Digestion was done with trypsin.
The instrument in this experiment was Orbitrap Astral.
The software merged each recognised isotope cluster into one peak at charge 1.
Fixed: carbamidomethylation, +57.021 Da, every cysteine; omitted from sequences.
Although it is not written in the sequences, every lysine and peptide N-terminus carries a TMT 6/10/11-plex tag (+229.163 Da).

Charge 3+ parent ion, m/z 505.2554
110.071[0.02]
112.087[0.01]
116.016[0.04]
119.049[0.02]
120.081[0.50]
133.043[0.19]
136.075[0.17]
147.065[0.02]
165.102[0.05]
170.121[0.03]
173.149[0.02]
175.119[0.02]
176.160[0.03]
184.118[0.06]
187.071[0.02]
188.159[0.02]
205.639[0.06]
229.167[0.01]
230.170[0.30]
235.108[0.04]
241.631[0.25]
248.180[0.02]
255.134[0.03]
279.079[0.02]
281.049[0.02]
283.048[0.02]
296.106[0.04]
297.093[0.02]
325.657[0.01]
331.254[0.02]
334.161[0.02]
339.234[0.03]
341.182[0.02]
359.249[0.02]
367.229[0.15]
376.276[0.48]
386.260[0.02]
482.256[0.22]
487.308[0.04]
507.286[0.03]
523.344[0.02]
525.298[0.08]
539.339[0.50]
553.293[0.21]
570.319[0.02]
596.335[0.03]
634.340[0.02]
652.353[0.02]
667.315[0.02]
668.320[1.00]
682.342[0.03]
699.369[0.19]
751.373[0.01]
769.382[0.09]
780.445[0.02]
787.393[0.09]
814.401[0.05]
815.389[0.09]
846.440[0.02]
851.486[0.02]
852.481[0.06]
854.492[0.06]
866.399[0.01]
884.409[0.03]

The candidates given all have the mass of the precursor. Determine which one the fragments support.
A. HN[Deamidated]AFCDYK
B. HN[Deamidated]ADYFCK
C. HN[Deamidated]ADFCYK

C, namely HN[Deamidated]ADFCYK.

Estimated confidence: almost certain
Fragment matches: 110.07 [imm H], 120.08 [imm F], 133.04 [imm C(cam)], 136.08 [imm Y], 184.12 [b1++], 187.07 [N[Deamidated]A internal], 230.17 [cleaved tag], 241.63 [b2++], 325.66 [b4-H2O++], 339.23 [a1], 359.25 [y1-NH3], 367.23 [b1], 376.28 [y1], 482.26 [b2], 525.30 [a3], 539.34 [y2], 553.29 [b3], 668.32 [b4], 682.34 [y3-NH3], 699.37 [y3], 787.39 [a5], 815.39 [b5], 846.44 [y4]